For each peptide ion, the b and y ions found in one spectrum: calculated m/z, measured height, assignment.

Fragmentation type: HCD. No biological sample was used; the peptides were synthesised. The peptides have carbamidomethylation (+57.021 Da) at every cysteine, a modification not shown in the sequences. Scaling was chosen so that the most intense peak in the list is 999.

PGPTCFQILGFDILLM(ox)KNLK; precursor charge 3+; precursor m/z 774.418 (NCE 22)
147.113 581 y1+
155.081 284 b2+
374.240 654 y3+
438.273 318 y7++
494.815 999 y8++
502.335 316 y4+
513.213 325 b5+
649.370 375 y5+
710.915 318 y12++
762.454 716 y6+
767.457 411 y13++
875.538 545 y7+
901.424 642 b8+
1014.508 356 b9+
1084.086 310 y18++
1333.625 401 b12+
1446.709 252 b13+

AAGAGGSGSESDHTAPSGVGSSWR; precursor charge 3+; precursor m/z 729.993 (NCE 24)
143.081 200 b2+
175.119 12 y1+
200.103 351 b3+
271.140 268 b4+
328.162 84 b5+
346.180 2 y6++
361.198 5 y2+
385.183 43 b6+
448.230 9 y3+
466.733 231 y9++
472.215 28 b7+
502.251 9 y10++
529.237 3 b8+
535.262 16 y4+
542.718 9 b13++
592.284 98 y5+
593.242 42 b14++
616.269 7 b9+
621.305 28 y12++
628.761 78 b15++
677.287 63 b16++
678.818 6 y13++
691.352 17 y6+
720.803 7 b17++
722.334 34 y14++
745.311 5 b10+
748.374 35 y7+
749.314 4 b18++
786.856 37 y15++
798.848 10 b19++
827.359 4 b20++
830.372 58 y16++
835.406 26 y8+
858.882 232 y17++
902.398 186 y18++
930.909 308 y19++
932.458 278 y9+
947.370 6 b12+
959.420 999 y20++
994.938 107 y21++
1003.496 56 y10+
1023.449 354 y22++
1058.968 10 y23++
1084.429 4 b13+
1104.543 24 y11+
1185.477 6 b14+
1241.602 10 y12+
1256.514 29 b15+
1443.661 4 y14+

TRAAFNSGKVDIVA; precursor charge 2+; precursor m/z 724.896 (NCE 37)
189.123 74 y2+
258.156 58 b2+
329.193 55 b3+
400.230 97 b4+
467.249 64 b9++
516.783 431 b10++
547.299 142 b5+
574.296 999 b11++
630.838 95 b12++
661.342 225 b6+
748.374 244 b7+
805.395 661 b8+
933.490 290 b9+
1032.558 103 b10+
1147.585 247 b11+

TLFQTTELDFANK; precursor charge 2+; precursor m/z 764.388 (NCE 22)
147.113 284 y1+
215.139 999 b2+
261.156 199 y2+
332.193 179 y3+
362.207 292 b3+
479.261 169 y4+
490.266 207 b4+
591.314 266 b5+
594.288 329 y5+
657.322 795 y11++
692.361 127 b6+
707.372 329 y6+
836.415 366 y7+
934.488 365 b8+
937.463 601 y8+
1038.510 862 y9+
1166.569 320 y10+
1313.637 386 y11+

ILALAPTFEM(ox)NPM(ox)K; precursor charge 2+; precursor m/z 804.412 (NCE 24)
147.113 11 y1+
227.175 256 b2+
294.148 5 y2+
298.213 763 b3+
391.201 52 y3+
411.297 279 b4+
464.699 1 y7++
482.334 436 b5+
505.244 27 y4+
515.223 5 y8++
563.749 453 y9++
579.386 11 b6+
599.268 179 y10++
652.279 26 y5+
655.810 41 y11++
680.434 6 b7+
691.328 62 y12++
747.870 14 y13++
781.322 37 y6+
827.503 7 b8+
928.390 29 y7+
956.545 3 b9+
1029.438 25 y8+
1103.581 4 b10+
1126.491 999 y9+
1197.528 230 y10+
1217.623 7 b11+
1310.612 46 y11+
1314.676 1 b12+
1381.649 61 y12+
1461.712 2 b13+
1494.733 1 y13+

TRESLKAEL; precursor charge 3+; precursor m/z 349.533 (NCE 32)
132.102 827 y1+
258.156 311 b2+
387.199 250 b3+
393.727 369 b7++
458.248 224 b8++
460.277 114 y4+
474.231 734 b4+
587.315 999 b5+
715.410 331 b6+

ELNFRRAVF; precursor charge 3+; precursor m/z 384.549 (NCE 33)
166.086 533 y1+
265.155 36 y2+
324.701 208 y5++
398.235 357 y6++
408.727 18 b6++
444.246 19 b7++
455.256 999 y7++
492.293 38 y4+
511.798 273 y8++

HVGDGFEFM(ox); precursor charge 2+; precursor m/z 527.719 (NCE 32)
166.053 999 y1+
237.135 109 b2+
294.156 11 b3+
313.122 211 y2+
409.183 42 b4+
466.204 52 b5+
613.273 107 b6+
742.315 244 b7+
889.384 58 b8+